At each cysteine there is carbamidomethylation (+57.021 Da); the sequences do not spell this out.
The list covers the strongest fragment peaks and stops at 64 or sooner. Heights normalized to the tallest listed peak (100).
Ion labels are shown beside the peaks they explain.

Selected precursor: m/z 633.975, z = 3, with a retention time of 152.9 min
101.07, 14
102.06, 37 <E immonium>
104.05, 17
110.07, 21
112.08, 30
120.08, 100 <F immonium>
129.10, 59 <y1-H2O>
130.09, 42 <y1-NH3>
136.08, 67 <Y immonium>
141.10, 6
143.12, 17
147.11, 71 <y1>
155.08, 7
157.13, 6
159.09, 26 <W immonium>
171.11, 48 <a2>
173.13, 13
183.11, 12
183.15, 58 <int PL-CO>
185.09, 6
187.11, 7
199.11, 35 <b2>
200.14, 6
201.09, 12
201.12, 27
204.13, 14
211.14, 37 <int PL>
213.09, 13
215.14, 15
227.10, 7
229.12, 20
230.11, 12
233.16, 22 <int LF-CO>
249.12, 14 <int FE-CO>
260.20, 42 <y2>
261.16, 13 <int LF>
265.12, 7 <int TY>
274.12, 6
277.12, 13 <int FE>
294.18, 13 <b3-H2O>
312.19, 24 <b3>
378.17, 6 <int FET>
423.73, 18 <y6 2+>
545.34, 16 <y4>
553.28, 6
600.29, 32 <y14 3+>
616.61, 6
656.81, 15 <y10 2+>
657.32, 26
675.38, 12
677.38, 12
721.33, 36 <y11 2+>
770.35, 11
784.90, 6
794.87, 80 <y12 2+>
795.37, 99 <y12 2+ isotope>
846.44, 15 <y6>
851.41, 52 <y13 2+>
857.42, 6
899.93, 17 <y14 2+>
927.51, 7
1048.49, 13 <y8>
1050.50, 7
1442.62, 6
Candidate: TPLFETYSDWDREIK
Chance of being right: 0.99
Modified residues: none | Chemical formula: C87H126N20O28 | Explained intensity: 74% | Source protein: Myotubularin-related protein 10 (MTMR10, Q9NXD2) | Protein's organism: Homo sapiens | Order taken from the database: T6-Y7, S8-D9, W10-D11, R12-E13

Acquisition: Derived from Homo sapiens. Experimental condition: material: colorectal tissue, microdissected cells (FFPE); clinical group: adenoma. Cleavage enzyme: trypsin. Fragmentation used: HCD.